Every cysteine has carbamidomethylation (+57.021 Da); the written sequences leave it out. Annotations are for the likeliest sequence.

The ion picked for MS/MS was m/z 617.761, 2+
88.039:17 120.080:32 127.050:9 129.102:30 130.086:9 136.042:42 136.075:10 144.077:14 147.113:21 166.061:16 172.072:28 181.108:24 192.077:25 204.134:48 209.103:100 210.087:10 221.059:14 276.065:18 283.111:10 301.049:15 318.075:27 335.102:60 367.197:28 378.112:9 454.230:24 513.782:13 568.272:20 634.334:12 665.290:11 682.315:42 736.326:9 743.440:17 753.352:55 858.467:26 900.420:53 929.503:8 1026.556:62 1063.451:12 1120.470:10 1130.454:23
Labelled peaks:
147.11  y1 +K
204.13  y2 +G
367.20  y3 +Y
454.23  y4 +S
568.27  y5 +N
682.32  y6 +N
753.35  y7 +A
900.42  y8 +F
1063.45  y9 +M(diox)
1120.47  y10 +G
172.07  b2 +NG
335.10  b3 +M(diox)
129.10  y1-H2O
130.09  y1-NH3
665.29  y6-NH3
736.33  y7-NH3
318.08  b3-NH3
144.08  a2
221.06  internal GM(diox)
120.08  imm. F
136.08  imm. Y
Peptide: NGM(diox)FANNSYGK
Probability correct: 0.90
Monoisotopic mass: 1233.5084 Da; Intensity explained: 55%; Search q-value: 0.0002

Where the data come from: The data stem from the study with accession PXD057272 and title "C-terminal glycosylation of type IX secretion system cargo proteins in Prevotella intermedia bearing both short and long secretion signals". The biological material was derived from Prevotella intermedia ATCC 25611 = DSM 20706. Conditions of this sample: strain: ATCC 25611; medium: brain-heart infusion and tryptic soy broth with hemin, vitamin K and cysteine; time: 24 h growth. Protease for the digest: trypsin. The instrument used was Orbitrap Fusion Lumos.